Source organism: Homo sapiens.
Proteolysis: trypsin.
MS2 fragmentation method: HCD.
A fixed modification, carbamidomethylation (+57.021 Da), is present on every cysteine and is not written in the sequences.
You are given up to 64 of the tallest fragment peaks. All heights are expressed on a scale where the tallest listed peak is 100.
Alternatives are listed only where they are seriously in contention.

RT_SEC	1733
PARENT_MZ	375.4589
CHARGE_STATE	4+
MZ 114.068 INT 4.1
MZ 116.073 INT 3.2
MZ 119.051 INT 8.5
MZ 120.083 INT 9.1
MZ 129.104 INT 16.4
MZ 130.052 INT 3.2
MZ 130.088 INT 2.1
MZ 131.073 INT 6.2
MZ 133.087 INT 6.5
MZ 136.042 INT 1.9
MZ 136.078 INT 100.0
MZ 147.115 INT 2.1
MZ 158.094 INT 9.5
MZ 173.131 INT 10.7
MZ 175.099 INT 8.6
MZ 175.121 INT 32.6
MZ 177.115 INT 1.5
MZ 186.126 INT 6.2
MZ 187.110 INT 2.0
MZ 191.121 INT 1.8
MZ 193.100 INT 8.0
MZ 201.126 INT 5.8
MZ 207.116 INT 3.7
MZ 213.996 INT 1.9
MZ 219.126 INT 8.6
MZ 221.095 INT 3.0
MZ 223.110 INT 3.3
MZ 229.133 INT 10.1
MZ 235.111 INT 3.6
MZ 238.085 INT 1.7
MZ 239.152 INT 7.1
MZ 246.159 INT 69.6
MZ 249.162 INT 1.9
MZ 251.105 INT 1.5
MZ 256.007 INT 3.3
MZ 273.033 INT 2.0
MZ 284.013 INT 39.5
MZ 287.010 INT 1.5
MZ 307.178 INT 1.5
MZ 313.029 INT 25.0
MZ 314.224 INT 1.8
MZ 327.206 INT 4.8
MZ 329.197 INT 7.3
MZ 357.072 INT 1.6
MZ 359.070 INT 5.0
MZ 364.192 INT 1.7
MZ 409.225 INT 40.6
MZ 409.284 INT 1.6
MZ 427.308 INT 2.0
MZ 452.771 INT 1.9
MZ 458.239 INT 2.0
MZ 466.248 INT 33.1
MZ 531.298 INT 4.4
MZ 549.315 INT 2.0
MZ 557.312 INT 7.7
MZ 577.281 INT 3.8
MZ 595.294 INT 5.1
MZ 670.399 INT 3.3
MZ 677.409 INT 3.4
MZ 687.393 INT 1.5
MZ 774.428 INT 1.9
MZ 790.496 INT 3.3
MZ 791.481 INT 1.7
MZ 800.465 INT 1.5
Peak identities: {"175.121": "y1 +R", "246.159": "y2 +A", "409.225": "y3 +Y", "466.248": "y4 +G", "595.294": "y5 +E", "186.126": "b2 +KG", "314.224": "b3 +K", "427.308": "b4 +I", "677.409": "b6 +YS", "790.496": "b7 +L", "452.771": "b8(2+) +N", "158.094": "y1-NH3", "229.133": "y2-NH3", "577.281": "y5-H2O", "173.131": "internal SL-CO", "193.100": "internal GY-CO", "201.126": "internal SL", "207.116": "internal YA-CO", "221.095": "internal GY", "223.110": "internal YS-CO", "235.111": "internal YA", "251.105": "internal YS", "364.192": "internal IYS", "136.078": "Y immonium"}
Sequence: KGKIYSLNEGYAR
Match probability: 99%
Not ruled out: -
Calculated mass: 1497.7940 Da | Explained intensity: 63% | Bond coverage: 10 of 12 | Protein: Fructose-1,6-bisphosphatase 1 (FBP1, P09467) | Protein's organism: Homo sapiens | Neutral mass: 1497.806 Da | Order not fixed by the main ion series: K1-G2, Y5-S6